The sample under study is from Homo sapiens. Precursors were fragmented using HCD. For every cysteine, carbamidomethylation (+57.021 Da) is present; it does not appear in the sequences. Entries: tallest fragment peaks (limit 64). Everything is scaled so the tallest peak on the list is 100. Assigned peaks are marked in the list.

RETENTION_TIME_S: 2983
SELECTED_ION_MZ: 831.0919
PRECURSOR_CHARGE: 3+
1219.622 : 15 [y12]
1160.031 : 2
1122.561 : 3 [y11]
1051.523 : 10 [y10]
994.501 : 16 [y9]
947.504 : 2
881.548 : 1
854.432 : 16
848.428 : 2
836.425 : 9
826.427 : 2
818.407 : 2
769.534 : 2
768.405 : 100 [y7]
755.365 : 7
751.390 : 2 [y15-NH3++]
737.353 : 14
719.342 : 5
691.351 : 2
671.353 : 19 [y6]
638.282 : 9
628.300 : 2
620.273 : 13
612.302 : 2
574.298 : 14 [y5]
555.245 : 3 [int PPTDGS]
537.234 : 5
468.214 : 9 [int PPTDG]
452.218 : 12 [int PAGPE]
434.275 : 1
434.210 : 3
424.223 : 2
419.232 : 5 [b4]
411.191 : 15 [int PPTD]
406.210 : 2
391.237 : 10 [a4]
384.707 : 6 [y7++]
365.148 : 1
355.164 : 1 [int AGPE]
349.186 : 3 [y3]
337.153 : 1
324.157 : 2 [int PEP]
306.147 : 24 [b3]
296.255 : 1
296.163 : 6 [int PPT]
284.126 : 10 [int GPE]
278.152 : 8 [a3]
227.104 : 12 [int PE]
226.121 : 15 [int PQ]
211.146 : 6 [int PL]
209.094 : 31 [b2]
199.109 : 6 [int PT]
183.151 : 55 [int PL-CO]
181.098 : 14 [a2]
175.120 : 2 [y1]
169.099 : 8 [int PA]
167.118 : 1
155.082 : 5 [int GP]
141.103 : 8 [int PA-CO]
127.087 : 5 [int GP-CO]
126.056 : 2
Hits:
* (pyro)-QPPLPPTDGSTVVPAGPEPPPQSSR, confident
Elemental formula: C110H171N29O37
Theoretical neutral mass: 2490.2391 Da
Mass error: +5.9 ppm
Matched intensity: 81%
Taxon: Homo sapiens
Precursor neutral mass: 2490.254 Da
Residues the ladder does not order: Q1-P2, P5-V13, P17-E18, P21-Q22